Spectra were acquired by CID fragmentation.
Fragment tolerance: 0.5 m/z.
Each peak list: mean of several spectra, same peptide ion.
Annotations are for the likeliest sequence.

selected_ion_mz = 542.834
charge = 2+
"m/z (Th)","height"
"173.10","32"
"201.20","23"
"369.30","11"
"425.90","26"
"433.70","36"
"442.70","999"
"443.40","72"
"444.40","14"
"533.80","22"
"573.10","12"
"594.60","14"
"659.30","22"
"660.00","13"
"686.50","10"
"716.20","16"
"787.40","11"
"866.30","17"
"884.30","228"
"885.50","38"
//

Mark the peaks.
a2 173.10, b2 201.20, y8-H2O 2+ 433.70, y8 2+ 442.70, precursor-H2O 2+ 533.80, y8 884.30

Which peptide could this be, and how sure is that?
  SLPTIELALK (prob. 99%)

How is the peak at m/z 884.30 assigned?
The signal at m/z 884.30 corresponds to y8, namely the last 8 residues (PTIELALK), charge 1+.